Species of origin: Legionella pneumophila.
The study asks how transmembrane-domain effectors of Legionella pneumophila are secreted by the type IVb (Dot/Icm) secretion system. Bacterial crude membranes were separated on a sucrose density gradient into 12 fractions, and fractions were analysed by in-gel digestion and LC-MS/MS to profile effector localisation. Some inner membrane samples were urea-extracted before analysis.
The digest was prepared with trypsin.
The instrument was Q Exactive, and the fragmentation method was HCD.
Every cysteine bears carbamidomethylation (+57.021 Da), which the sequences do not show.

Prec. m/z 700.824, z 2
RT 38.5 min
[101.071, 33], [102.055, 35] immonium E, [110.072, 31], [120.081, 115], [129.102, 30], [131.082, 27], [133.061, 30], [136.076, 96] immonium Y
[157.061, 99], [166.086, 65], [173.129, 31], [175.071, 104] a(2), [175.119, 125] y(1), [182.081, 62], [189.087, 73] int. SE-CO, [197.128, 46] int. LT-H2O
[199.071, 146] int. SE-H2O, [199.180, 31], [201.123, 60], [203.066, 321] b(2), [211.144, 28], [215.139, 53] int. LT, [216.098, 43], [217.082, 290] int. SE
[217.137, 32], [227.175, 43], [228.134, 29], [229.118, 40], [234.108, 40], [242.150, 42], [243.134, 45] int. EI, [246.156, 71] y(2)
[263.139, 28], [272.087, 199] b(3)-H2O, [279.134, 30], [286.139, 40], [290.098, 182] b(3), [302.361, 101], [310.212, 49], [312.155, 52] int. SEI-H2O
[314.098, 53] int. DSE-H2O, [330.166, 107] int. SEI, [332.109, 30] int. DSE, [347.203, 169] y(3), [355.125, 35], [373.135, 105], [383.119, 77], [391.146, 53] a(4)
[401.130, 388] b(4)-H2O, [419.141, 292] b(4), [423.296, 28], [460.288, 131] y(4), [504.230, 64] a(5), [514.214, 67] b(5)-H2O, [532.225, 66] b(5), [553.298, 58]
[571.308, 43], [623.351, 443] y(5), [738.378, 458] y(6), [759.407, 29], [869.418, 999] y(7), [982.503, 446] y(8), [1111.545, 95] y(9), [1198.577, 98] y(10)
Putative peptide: SDSEIMDYLTAR
Confidence: confident
Bond coverage: 10 of 11
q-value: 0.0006
Stretches of unproven order: S1-D2